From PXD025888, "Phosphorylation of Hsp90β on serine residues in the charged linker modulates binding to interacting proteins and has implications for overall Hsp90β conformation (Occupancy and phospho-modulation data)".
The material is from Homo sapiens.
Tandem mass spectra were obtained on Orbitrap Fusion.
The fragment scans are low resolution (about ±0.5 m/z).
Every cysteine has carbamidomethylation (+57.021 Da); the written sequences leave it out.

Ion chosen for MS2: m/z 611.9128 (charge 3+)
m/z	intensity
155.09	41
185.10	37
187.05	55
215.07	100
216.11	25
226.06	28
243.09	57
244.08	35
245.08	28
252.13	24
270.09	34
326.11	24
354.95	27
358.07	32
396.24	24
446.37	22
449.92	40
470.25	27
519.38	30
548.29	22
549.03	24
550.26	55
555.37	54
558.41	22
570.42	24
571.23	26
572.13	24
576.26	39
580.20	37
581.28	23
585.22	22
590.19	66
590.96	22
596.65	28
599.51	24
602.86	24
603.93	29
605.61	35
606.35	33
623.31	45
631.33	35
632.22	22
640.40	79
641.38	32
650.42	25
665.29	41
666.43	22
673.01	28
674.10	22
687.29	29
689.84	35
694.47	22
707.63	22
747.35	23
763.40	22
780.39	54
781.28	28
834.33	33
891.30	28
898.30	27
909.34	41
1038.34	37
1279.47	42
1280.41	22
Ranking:
1. IEDVGS[Phospho]DEEDDSGK[Label:13C(6)15N(2)]DK[Label:13C(6)15N(2)]	99%
Modifications: phosphorylation on S6, a heavy SILAC label on K14 and a heavy SILAC label on K16 | Monoisotopic mass: 1832.7172 Da | Mass error: -0.3 ppm | Explained intensity: 34% | Bonds covered: 9 of 15
Assignments:
a2	215.07
y12-H3PO4++	640.40
b2	243.09
y5	550.26
y7	780.39
y6	665.29
y8	909.34
y1	155.09
b10-H2O++	576.26
y9	1038.34
y2	270.09
b3	358.07
y7 iso1	781.28
y2-H2O	252.13
y14-H3PO4++	747.35
y6 iso1	666.43
b10++	585.22